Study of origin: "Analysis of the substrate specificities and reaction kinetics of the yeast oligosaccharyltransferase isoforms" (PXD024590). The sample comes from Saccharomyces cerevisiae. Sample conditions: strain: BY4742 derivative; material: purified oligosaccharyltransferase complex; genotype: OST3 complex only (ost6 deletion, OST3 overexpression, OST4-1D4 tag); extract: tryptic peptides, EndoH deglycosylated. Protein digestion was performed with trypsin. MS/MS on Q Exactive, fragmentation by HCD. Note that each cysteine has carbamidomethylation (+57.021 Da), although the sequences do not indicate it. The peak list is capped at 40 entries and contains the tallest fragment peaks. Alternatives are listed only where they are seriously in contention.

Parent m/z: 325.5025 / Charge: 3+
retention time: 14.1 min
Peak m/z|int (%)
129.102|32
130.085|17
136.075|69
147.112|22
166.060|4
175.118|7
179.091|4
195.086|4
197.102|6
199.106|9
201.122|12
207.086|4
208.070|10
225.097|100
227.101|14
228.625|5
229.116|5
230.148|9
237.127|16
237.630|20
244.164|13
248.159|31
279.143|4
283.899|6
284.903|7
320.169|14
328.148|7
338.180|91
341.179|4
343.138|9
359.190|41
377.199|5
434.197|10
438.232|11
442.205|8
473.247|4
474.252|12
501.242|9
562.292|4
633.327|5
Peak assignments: 147.11 -> y1 +K; 248.16 -> y2 +T; 377.20 -> y3 +E; 474.25 -> y4 +P; 237.63 -> y4++; 225.10 -> b2 +SH; 338.18 -> b3 +L; 501.24 -> b4 +Y; 129.10 -> y1-H2O; 130.09 -> y1-NH3; 230.15 -> y2-H2O; 359.19 -> y3-H2O; 228.63 -> y4-H2O++; 229.12 -> y4-NH3++; 207.09 -> b2-H2O; 320.17 -> b3-H2O; 197.10 -> a2; 473.25 -> a4; 199.11 -> internal PE-CO; 227.10 -> internal PE; 328.15 -> internal PET; 136.08 -> immonium Y
Call: SHLYPETK
Reliability: firm
Molecular formula: C44H67N11O14
Mass error: -1.3 ppm
Matched intensity: 79%
Protein: Dolichyl-diphosphooligosaccharide--protein glycosyltransferase subunit 3 (OST3, P48439)
Protein's organism: Saccharomyces cerevisiae
Measured neutral mass: 973.486 Da
Residues the ladder does not order: S1-H2